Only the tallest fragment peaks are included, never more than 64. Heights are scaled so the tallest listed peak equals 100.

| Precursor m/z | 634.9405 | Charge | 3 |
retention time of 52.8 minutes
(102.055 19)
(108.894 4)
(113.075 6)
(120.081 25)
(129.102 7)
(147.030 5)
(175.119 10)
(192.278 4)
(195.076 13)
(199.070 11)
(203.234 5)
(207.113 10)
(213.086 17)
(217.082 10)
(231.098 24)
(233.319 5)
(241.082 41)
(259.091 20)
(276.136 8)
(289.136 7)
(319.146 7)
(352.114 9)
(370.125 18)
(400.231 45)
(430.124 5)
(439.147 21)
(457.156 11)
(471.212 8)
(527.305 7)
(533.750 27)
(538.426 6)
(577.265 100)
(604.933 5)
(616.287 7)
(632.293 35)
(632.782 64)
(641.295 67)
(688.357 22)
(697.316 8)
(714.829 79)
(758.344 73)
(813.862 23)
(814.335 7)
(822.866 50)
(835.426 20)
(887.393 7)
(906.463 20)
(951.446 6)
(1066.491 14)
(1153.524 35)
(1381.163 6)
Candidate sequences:
1. EEESFQSC(cam)AFC(cam)KPQR (confidence 99%)
Modifications: carbamidomethylation on C8 and carbamidomethylation on C11
Chemical formula: C79H119N23O28S2
Calculated mass: 1901.8036 Da
Error: -2.1 ppm
Protein: Gremlin-2 (GREM2, Q9H772)
Protein's organism: Homo sapiens
Residues whose order the peaks leave open: C11-K12, P13-Q14
Peak identities: 577.265 is y9^2, 714.829 is y11^2, 758.344 is y12^2, 641.295 is y10^2, 632.782 is y10-17^2, 822.866 is y13^2, 400.231 is y3, 241.082 is b2-18, 632.293 is y10-18^2, 1153.524 is y9, 533.750 is y8^2, 120.081 is imm. F, 231.098 is a2, 813.862 is y13-18^2, 688.357 is y5, 259.091 is b2, 906.463 is y7, 835.426 is y6, 102.055 is a1, 370.125 is b3-18, 1066.491 is y8, 199.070 is ES-18 internal, 457.156 is b4-18, 175.119 is y1, 217.082 is ES internal, 276.136 is FQ internal, 887.393 is y14^2, 289.136 is C(cam)K internal

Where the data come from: Sample from Homo sapiens. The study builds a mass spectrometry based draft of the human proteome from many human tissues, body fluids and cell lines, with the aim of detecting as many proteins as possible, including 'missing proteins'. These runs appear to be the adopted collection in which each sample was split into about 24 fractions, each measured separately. The digest was prepared with trypsin. Fragmentation by HCD.